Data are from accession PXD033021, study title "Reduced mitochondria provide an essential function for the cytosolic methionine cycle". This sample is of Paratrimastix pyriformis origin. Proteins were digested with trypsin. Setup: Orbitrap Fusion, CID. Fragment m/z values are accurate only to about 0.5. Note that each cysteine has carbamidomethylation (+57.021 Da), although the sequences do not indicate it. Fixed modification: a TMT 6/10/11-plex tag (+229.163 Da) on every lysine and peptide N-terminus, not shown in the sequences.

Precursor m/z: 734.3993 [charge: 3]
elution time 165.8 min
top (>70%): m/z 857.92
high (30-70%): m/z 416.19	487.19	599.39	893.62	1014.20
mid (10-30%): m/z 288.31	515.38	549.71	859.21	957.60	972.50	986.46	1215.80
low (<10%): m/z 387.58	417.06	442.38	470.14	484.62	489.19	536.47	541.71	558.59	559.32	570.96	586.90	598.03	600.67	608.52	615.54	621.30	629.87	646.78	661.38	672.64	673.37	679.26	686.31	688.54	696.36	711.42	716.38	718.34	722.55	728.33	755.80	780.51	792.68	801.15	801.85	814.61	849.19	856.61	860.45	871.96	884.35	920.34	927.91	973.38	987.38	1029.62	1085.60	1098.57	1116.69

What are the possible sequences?
- QIQEMIGSVEEQLAQLR, 99%

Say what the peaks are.
y2 at 288.31; y3 at 416.19; y3 iso1 at 417.06; y4 at 487.19; b7^2 at 515.38; b8-H2O^2 at 549.71; y10^2 at 586.90; b3 at 599.39; b9^2 at 608.52; y11^2 at 615.54; y6 or b4 at 728.33; b13^2 at 857.92; b5 at 859.21; b14^2 at 893.62; b15^2 at 957.60; b6 at 972.50; b6 iso1 at 973.38; y8 at 986.46; y8 iso1 at 987.38; b16^2 at 1014.20; b7 at 1029.62; y9 at 1085.60; b8-H2O at 1098.57; b8 at 1116.69; b9 at 1215.80

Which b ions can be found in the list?
b3, b5, b6, b7, b8, b9, b13, b14, b15 and b16.

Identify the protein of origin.
Keratin, type I cytoskeletal 14 (KRT14, P02533, Homo sapiens), residues 372 to 388.